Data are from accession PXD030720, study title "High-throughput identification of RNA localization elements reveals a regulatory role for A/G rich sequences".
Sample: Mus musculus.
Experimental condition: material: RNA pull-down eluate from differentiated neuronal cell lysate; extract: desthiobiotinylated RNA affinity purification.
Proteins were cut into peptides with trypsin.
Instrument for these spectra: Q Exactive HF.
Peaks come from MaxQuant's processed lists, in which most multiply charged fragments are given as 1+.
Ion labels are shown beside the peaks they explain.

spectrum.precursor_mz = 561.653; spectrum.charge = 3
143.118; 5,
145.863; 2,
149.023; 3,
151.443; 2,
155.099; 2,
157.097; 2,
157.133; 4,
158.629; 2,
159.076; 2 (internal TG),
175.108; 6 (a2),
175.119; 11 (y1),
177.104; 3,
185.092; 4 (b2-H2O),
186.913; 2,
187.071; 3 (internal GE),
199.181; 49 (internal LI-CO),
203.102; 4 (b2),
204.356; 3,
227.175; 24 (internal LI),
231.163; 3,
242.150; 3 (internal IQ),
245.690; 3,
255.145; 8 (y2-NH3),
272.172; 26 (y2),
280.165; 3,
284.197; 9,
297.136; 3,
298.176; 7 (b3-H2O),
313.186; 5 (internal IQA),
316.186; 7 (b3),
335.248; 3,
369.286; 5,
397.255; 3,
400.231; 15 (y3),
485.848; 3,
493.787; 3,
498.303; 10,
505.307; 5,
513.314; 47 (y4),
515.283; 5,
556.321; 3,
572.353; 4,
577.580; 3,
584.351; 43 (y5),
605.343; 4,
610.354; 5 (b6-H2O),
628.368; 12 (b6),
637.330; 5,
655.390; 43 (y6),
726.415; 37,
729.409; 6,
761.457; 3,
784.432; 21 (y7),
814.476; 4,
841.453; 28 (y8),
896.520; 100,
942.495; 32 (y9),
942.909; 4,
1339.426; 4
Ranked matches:
#1 TTLIQALTGEAALQPR, probability 0.99
Chemical formula: C73H127N21O24
Calculated mass: 1681.9363 Da
Matched intensity: 60%
Backbone bonds with an ion: 12 of 15
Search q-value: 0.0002
Taxon: Mus musculus
Precursor neutral mass: 1681.937 Da